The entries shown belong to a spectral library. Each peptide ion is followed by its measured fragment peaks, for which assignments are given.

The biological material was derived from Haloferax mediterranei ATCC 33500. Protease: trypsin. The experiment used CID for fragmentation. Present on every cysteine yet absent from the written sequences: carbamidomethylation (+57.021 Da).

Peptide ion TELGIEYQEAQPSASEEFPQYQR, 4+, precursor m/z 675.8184
70.064; I=33 (immonium P)
72.079; I=11
84.043; I=30 (immonium E-H2O)
86.095; I=21 (immonium L/I)
101.071; I=27 (immonium Q)
102.054; I=49 (immonium E)
116.070; I=17
120.079; I=100 (immonium F)
121.078; I=9
136.074; I=24 (immonium Y)
140.066; I=9
143.117; I=15
167.081; I=9 (int. PS-H2O)
175.121; I=8 (y_1)
183.075; I=9
185.092; I=27 (int. PS)
200.102; I=18 (int. AQ)
202.090; I=7
203.101; I=20 (a_2)
231.097; I=38 (b_2)
241.082; I=7 (int. EE-H2O)
243.068; I=10
256.130; I=12 (int. PSA)
259.093; I=9 (int. EE)
292.125; I=11
303.178; I=7 (y_2)
325.184; I=11
338.172; I=11
346.179; I=73 (y_5(2+))
356.192; I=9
375.187; I=8
401.202; I=7 (b_4)
402.205; I=8
403.169; I=8
419.713; I=9 (y_6(2+))
421.179; I=10
443.143; I=8
454.194; I=10
457.205; I=8 (int. QEAQ)
466.246; I=11 (y_3)
473.208; I=9
484.716; I=7
514.283; I=14 (b_5)
526.845; I=9
532.192; I=8
566.221; I=11
574.724; I=10
594.298; I=14 (y_4)
600.164; I=7
601.240; I=14
625.313; I=15 (b_6-H2O)
631.592; I=10
643.330; I=17 (b_6)
654.556; I=8
664.316; I=10
691.356; I=60 (y_5)
719.834; I=33 (y_12(2+))
723.846; I=12
730.314; I=8
774.860; I=11 (y_13-H2O(2+))
838.367; I=10
839.421; I=10
934.451; I=10 (b_8)
1063.495; I=9 (b_9)
Reliability: confident, 99%

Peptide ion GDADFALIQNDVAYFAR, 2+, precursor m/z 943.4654
86.097; I=26 (immonium L/I)
93.047; I=19
110.069; I=17
120.079; I=36 (immonium F)
157.132; I=15
165.105; I=16
168.139; I=17
174.092; I=15
175.121; I=33 (y_1)
246.152; I=26 (y_2)
334.140; I=52 (int. ADF)
359.118; I=33 (b_4)
393.224; I=56 (y_3)
447.229; I=15
461.165; I=16
462.194; I=25
472.199; I=17
478.192; I=17 (a_5)
488.170; I=20 (b_5-H2O)
504.239; I=17
506.188; I=27 (b_5)
518.258; I=42
520.193; I=15
532.197; I=15
549.231; I=21 (a_6)
556.289; I=60 (y_4)
577.227; I=77 (b_6)
627.326; I=39 (y_5)
657.819; I=16
662.312; I=15 (a_7)
672.294; I=19 (b_7-H2O)
690.307; I=100 (b_7)
726.398; I=20 (y_6)
775.395; I=16 (a_8)
784.361; I=19
803.391; I=75 (b_8)
815.383; I=19
820.184; I=17
841.425; I=15 (y_7)
868.877; I=19
887.261; I=17
891.170; I=18
891.280; I=16
892.351; I=18
895.007; I=19
922.003; I=18
928.941; I=18
929.820; I=19
936.246; I=19
936.767; I=18
938.419; I=34 (y_8-NH3)
956.454; I=26
995.428; I=15
1079.886; I=19
1083.512; I=36 (y_9)
1084.504; I=97
1196.606; I=28 (y_10)
1197.583; I=88
1209.265; I=18
1227.844; I=19
1251.176; I=18
1310.673; I=67
1380.715; I=15 (y_12)
1381.705; I=31
Reliability: confident, 99%